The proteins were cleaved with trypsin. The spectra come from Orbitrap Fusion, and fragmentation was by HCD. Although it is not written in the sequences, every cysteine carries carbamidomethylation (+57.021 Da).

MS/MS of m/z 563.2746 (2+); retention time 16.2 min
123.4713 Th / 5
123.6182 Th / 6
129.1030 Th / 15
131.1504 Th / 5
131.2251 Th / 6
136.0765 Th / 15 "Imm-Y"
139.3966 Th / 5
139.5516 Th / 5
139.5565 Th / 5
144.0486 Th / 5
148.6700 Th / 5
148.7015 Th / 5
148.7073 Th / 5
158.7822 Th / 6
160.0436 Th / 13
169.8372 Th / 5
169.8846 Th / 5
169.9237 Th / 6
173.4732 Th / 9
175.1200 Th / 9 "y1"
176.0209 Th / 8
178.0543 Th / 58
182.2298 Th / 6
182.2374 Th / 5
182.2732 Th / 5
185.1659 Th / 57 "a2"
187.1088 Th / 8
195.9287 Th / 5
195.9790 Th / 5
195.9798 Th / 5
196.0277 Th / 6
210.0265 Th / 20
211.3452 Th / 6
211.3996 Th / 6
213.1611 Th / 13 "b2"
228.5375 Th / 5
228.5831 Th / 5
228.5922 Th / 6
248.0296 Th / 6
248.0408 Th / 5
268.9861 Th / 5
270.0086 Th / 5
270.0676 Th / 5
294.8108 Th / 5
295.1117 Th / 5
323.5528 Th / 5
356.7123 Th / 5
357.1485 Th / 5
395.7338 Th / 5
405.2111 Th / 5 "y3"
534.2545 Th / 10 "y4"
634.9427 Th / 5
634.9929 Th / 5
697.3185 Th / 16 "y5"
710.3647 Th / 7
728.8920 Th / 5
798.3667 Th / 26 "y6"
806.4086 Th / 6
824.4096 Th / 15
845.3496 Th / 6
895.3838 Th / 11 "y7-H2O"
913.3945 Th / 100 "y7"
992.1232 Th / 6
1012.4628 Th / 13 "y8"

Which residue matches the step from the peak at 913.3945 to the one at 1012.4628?
The spacing comes out at 99.0683. That corresponds to valine (V), residue mass 99.0684.

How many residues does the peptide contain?
A total of 9 residues.

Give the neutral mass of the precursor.
From (m/z − 1.00728) × 2 we get 1124.535 Da.

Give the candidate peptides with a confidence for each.
LVDTYETER
Confidence in the match: almost certain